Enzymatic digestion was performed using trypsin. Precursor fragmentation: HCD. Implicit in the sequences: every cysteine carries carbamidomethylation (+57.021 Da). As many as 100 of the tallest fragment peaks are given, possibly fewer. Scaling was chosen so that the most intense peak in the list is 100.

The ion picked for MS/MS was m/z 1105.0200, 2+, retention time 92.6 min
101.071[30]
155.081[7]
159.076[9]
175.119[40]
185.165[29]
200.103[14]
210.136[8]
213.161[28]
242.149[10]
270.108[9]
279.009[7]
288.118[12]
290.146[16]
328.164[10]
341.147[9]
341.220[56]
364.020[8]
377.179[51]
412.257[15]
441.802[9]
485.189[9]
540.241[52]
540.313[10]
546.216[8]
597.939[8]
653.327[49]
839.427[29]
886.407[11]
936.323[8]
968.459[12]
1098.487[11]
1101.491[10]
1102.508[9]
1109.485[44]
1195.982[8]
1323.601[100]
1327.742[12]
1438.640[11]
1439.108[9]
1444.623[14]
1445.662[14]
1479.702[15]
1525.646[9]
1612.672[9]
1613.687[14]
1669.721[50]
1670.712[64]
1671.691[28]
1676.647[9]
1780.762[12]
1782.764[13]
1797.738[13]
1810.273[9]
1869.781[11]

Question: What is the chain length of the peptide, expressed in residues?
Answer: A total of 20 residues.

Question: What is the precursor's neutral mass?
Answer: The calculation (m/z − 1.00728) × 2 returns 2208.025 Da.

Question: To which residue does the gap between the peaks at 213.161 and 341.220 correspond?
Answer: The residue mass of glutamine (Q) is 128.059, which matches the gap of 128.059.

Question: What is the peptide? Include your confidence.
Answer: VLQAQGSSDPEEESVLYSN(deam)R
How sure: almost certain

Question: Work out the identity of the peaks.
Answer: 1323.60: y11+ | 1670.71: y15+ isotope | 341.22: b3+ | 540.24: y4+ | 377.18: y3+ | 1669.72: y15+ | 653.33: y5+ | 175.12: y1+ | 101.07: immonium Q | 839.43: y7+ | 185.17: a2+ | 213.16: b2+ | 290.15: y2+ | 412.26: b4+ | 200.10: int QA | 1780.76: y16-NH3+ | 968.46: y8+ | 1438.64: y12+ | 540.31: b5+ | 328.16: int QAQ | 242.15: int LQ | 485.19: int PEEE | 1525.65: y13+